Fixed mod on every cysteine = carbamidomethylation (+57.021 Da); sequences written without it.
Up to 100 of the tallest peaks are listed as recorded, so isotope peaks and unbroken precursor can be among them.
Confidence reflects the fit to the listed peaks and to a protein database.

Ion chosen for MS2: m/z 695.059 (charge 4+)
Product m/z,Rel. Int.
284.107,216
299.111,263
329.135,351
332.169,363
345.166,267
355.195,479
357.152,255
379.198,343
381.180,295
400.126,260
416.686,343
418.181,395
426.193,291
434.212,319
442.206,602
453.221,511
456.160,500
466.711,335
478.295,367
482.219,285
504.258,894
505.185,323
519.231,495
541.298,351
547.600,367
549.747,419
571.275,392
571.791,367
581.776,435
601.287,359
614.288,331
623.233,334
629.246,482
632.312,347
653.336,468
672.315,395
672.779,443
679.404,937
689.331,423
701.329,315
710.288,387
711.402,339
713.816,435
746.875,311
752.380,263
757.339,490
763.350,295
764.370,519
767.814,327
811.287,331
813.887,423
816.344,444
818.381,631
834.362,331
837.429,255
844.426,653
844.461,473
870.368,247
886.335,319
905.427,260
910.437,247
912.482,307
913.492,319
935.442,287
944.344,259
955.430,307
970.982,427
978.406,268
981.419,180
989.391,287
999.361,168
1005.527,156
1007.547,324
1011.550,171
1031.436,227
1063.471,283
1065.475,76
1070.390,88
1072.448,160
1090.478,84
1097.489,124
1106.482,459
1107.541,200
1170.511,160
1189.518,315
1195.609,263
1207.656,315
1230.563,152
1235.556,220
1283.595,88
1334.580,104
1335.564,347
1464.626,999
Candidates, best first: {"CGVCQKTVYFAEEVQCEGNSFHK": "90%"}
PTMs: only the fixed ones
Share of listed intensity explained: 13%
Bond coverage: 7 of 22
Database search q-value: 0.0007
From protein: Cysteine and glycine-rich protein 1 (Csrp1, P97315)
Position in protein: 10-32
Matched peaks: {"345.166": "y(6)(2+)", "632.312": "y(5)", "672.315": "y(6)-NH3", "689.331": "y(6)", "713.816": "b(12)-NH3(2+)", "816.344": "b(7)-H2O", "818.381": "y(7)", "834.362": "b(7)", "978.406": "y(8)", "1106.482": "y(9)", "1334.580": "y(11)"}

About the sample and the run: This one is from Mus musculus. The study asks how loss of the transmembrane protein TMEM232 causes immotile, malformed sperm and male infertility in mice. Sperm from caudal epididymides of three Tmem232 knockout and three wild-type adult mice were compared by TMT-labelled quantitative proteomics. Sample details: material: sperm from caudal epididymis; time: 8 weeks old; multiplexed genotypes: Tmem232 knockout and wild type. Proteins were subjected to digestion with trypsin. Instrument of acquisition: timsTOF Pro. Peaks come from MaxQuant's processed lists, in which most multiply charged fragments are given as 1+.